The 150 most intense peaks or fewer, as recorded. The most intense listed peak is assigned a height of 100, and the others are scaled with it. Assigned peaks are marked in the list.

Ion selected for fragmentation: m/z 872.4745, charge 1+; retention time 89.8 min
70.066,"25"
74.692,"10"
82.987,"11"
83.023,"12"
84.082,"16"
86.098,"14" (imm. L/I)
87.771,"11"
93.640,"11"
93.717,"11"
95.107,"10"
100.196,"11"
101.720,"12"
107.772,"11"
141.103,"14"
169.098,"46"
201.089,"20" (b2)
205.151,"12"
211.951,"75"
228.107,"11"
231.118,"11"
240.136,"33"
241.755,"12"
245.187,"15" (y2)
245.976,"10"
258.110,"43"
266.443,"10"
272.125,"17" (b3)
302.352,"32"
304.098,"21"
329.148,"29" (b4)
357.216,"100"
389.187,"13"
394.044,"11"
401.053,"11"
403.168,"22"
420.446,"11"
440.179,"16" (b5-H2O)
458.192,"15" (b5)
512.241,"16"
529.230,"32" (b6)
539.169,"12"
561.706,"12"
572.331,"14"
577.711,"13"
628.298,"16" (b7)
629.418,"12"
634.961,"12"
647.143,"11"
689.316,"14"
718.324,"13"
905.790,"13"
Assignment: AEAGEAVLL
Certainty: very likely
Runners-up: none
Formula: C38H65N9O14; Calculated mass: 871.4651 Da; Error: +2.4 ppm; Protein's organism: Homo sapiens

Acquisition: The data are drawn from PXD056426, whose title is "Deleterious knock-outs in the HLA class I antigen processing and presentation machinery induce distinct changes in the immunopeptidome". Taxonomy: Homo sapiens. Sample details: strain: HAP1; material: cultured cells; extract: HLA class I immunopeptides (W6/32 immunoprecipitation). A protease was not used on the sample before the peptides were measured. How were the spectra acquired? On Q Exactive HF, using HCD.